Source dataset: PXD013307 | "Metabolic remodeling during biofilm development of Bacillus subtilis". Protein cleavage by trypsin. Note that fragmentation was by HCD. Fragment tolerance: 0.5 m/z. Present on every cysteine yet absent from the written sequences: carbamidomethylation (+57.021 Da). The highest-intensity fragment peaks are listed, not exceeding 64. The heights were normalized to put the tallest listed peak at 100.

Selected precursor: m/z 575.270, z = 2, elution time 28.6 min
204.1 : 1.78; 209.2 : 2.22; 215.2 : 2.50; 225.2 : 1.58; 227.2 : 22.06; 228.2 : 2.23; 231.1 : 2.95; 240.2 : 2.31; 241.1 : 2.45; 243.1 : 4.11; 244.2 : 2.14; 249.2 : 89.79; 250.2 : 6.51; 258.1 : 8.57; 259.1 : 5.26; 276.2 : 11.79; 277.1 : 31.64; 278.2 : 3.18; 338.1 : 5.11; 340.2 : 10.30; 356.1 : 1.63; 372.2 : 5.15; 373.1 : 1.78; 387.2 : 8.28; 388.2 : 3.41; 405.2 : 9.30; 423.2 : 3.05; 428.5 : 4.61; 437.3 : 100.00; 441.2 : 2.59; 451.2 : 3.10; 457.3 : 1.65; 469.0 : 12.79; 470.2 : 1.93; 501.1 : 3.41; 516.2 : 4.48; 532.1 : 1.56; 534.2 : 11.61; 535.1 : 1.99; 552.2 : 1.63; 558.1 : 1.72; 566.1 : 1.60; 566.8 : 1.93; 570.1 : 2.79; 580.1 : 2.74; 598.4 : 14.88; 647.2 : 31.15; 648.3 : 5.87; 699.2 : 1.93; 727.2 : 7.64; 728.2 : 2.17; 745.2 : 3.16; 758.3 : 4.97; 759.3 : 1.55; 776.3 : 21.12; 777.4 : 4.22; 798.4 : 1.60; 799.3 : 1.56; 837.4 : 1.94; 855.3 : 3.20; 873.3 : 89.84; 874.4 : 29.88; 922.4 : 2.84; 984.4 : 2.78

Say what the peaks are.
276.2 = y2 +EK, 405.2 = y3 +E, 534.2 = y4 +E, 647.2 = y5 +L, 776.3 = y6 +E, 873.3 = y7 +P, 437.3 = y7²⁺, 277.1 = b2 +FE, 745.2 = b6, 874.4 = b7 +E, 258.1 = y2-H2O, 387.2 = y3-H2O, 516.2 = y4-H2O, 758.3 = y6-H2O, 855.3 = y7-H2O, 984.4 = y8-H2O, 598.4 = b5-H2O, 727.2 = b6-H2O, 249.2 = a2, 535.1 = y4 13C, 648.3 = y5 13C, 728.2 = b6-H2O 13C, 777.4 = y6 13C

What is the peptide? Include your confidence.
FEPELEEEK - very high, 99%

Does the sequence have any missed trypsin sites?
No missed cleavages.